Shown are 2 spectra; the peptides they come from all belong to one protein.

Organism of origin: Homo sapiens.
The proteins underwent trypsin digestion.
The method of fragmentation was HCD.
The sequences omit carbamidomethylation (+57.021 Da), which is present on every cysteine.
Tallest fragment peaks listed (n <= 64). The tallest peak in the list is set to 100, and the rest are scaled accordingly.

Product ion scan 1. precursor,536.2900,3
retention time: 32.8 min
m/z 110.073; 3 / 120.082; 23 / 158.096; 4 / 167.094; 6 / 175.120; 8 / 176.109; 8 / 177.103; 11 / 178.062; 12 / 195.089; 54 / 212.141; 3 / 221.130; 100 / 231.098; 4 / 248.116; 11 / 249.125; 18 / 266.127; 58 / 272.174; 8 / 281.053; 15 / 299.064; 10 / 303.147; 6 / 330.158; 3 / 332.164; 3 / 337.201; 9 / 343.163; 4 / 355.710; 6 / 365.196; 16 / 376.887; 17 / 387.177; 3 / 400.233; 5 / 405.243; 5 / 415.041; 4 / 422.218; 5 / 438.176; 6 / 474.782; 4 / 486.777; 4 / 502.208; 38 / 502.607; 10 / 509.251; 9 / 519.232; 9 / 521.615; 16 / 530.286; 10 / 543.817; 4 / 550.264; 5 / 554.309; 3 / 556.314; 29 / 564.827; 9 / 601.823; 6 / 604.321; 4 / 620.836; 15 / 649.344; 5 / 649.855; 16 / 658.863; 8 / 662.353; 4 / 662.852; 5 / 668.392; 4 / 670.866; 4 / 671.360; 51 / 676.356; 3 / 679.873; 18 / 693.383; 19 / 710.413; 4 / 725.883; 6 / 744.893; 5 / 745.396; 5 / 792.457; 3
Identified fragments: 175.12 [y(1)], 272.17 [y(2)], 400.23 [y(3)], 710.41 [y(6)], 355.71 [y(6)++], 405.24 [y(7)++], 564.83 [y(9)++], 679.87 [y(11)++], 502.61 [y(12)+++], 249.13 [b(2)], 604.32 [b(10)++], 158.10 [y(1)-NH3], 693.38 [y(6)-NH3], 792.46 [y(7)-NH3], 474.78 [y(8)-NH3++], 556.31 [y(9)-NH3++], 620.84 [y(10)-NH3++], 670.87 [y(11)-H2O++], 671.36 [y(11)-NH3++], 744.89 [y(12)-NH3++], 332.16 [b(3)-H2O], 221.13 [a(2)], 530.29 [p-H2O+++], 231.10 [int(TE)], 550.26 [int(TEYR)], 120.08 [immonium F], 745.40 [y(12)-NH3++ iso1]
Call: TFTEYRVPGRQPR
Probability correct: 99%
Alternative assignments: none

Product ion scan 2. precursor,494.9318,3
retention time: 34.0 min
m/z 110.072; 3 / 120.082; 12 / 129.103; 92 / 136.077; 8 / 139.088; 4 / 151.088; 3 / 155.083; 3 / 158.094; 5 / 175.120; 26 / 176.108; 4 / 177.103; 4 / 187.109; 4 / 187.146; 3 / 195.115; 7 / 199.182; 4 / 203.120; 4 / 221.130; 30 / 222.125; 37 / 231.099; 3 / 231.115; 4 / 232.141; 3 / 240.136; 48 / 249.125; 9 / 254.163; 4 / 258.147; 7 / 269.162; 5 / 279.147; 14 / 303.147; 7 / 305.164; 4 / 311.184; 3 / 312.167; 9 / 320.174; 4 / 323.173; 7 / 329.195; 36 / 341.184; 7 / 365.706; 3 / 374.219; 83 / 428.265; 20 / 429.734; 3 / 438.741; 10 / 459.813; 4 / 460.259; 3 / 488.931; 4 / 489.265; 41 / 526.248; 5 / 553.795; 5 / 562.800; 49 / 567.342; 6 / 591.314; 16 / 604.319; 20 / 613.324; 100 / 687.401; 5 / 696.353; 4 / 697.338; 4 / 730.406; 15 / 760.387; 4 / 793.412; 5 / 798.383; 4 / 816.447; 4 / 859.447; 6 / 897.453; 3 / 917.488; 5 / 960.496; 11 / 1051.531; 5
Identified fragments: 175.12 [y(1)], 232.14 [y(2)], 329.20 [y(3)], 428.27 [y(4)], 374.22 [y(6)++], 438.74 [y(7)++], 489.27 [y(8)++], 562.80 [y(9)++], 613.32 [y(10)++], 258.15 [b(2)], 158.09 [y(1)-NH3], 311.18 [y(3)-H2O], 312.17 [y(3)-NH3], 567.34 [y(5)-NH3], 730.41 [y(6)-NH3], 365.71 [y(6)-NH3++], 859.45 [y(7)-NH3], 429.73 [y(7)-H2O++], 960.50 [y(8)-NH3], 553.80 [y(9)-H2O++], 604.32 [y(10)-H2O++], 240.14 [b(2)-H2O], 341.18 [b(3)-H2O], 488.93 [p-H2O+++], 155.08 [int(PG)], 221.13 [int(TF-CO)], 231.10 [int(TE)], 231.12 [int(TF-H2O)], 249.13 [int(TF)], 320.17 [int(YR)], 120.08 [immonium F], 136.08 [immonium Y]
Call: EKTFTEYRVPGR
Probability correct: 99%
Alternative assignments: none

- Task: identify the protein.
  Zinc finger protein 324B (ZNF324B, Q6AW86).

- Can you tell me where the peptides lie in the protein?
  EKTFTEYRVPGR (176-187), TFTEYRVPGRQPR (178-190).

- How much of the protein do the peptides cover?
  A total of 15 of 544 residues (3%).